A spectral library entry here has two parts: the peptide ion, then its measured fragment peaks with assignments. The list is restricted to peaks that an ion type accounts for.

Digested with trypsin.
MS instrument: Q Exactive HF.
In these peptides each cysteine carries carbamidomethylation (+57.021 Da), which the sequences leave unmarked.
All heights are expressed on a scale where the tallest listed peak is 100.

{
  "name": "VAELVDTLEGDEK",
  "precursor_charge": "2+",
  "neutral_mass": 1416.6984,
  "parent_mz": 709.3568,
  "mz": [102.055, 129.102, 130.086, 143.118, 147.112, 171.112, 173.092, 185.164, 187.108, 187.144, 197.128, 201.087, 213.159, 215.102, 215.139, 217.082, 243.133, 258.145, 272.160, 276.155, 300.155, 302.099, 312.155, 314.171, 316.150, 330.165, 385.246, 391.183, 413.239, 415.182, 448.203, 459.208, 559.234, 577.245, 690.327, 691.340, 791.377, 888.397, 906.404, 987.455, 1005.473, 1118.556, 1229.589, 1247.593, 1318.629],
  "intensity": [15.1, 15.7, 5.7, 55.4, 11.8, 100.0, 3.9, 10.2, 5.9, 5.1, 9.6, 22.7, 5.9, 6.8, 22.1, 5.6, 18.5, 16.7, 9.0, 21.3, 68.5, 4.2, 8.1, 21.5, 5.4, 4.1, 10.8, 5.5, 18.0, 5.5, 38.5, 4.5, 7.2, 25.8, 16.7, 2.4, 29.8, 8.1, 55.5, 3.7, 41.7, 18.6, 4.4, 11.0, 5.6],
  "label": ["immonium E", "y1-H2O", "y1-NH3", "a2", "y1", "b2", "AE-CO internal", "LV-CO internal", "VD-CO internal", "TL-CO internal", "TL-H2O internal", "AE internal", "LV internal", "VD internal", "TL internal", "DT internal", "EL internal", "y2-H2O", "a3", "y2", "b3", "EGD internal", "DTL-H2O internal", "AEL internal", "VDT internal", "DTL internal", "a4", "y3", "b4", "LEGD internal", "y4", "DTLE internal", "y5-H2O", "y5", "y6", "y6 isotope", "y7", "y8-H2O", "y8", "y9-H2O", "y9", "y10", "y11-H2O", "y11", "y12"]
}
Confidence: almost certain

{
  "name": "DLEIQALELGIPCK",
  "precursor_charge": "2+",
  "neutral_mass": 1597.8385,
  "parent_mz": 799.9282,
  "mz": [129.102, 130.087, 143.118, 147.113, 171.113, 200.103, 201.123, 211.109, 215.139, 229.118, 242.150, 243.133, 258.086, 268.165, 307.143, 313.186, 358.161, 386.182, 404.195, 442.224, 574.305, 670.352, 687.376, 1000.542],
  "intensity": [9.2, 8.6, 7.1, 20.2, 7.4, 7.4, 65.7, 4.0, 8.7, 48.0, 8.6, 7.1, 27.2, 4.5, 18.7, 6.2, 38.4, 6.1, 100.0, 5.8, 7.5, 6.6, 5.3, 7.4],
  "label": ["y1-H2O", "y1-NH3", "LG-CO internal", "y1", "LG internal", "QA internal", "a2", "b2-H2O", "LE-CO internal", "b2", "IQ internal", "LE internal", "PC internal", "GIP internal", "y2", "IQA internal", "b3", "y3-H2O", "y3", "EIQA internal", "y5", "b6", "y6", "y9"]
}
Confidence: almost certain